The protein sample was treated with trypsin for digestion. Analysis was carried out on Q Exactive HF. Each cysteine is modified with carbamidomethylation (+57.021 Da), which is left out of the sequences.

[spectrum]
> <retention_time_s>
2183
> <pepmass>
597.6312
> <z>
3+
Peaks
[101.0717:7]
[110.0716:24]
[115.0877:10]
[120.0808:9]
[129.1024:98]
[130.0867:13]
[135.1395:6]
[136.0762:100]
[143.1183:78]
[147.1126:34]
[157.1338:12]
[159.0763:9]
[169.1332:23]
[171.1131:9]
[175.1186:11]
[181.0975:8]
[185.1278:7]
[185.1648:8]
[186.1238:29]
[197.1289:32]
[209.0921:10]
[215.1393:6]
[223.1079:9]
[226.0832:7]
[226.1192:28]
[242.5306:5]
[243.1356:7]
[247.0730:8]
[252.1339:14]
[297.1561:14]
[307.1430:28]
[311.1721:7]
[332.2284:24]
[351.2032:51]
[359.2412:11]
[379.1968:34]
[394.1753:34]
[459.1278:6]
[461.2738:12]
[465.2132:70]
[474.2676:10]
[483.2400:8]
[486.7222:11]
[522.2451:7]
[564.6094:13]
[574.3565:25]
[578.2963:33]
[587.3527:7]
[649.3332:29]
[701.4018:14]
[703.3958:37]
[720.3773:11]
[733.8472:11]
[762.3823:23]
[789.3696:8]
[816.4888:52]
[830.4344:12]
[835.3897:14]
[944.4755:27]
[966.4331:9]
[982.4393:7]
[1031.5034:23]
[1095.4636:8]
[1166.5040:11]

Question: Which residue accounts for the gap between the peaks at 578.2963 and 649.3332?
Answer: The difference is 71.0369, which corresponds to alanine (A), residue mass 71.0371.

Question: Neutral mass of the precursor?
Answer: Taking the proton mass 1.00728 off the m/z and then multiplying by 3 gives 1789.872 Da.

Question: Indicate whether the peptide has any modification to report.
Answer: No modification to report.

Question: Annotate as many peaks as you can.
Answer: immonium Q at 101.0717, y1-H2O at 129.1024, y1-NH3 at 130.0867, y1 at 147.1126, a2 at 169.1332, b2 at 197.1289, int. PQA at 297.1561, y2 at 307.1430, b4-NH3 at 379.1968, y3 at 394.1753, y4 at 465.2132, y16³⁺ at 564.6094, y5 at 578.2963, y6 at 649.3332, y7 at 720.3773, y14²⁺ at 733.8472, y15-NH3²⁺ at 789.3696, y8 at 835.3897, y9 at 966.4331, y10 at 1095.4636, y11 at 1166.5040

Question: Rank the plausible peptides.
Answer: VPQATKAEMDAAIASCK (near certain)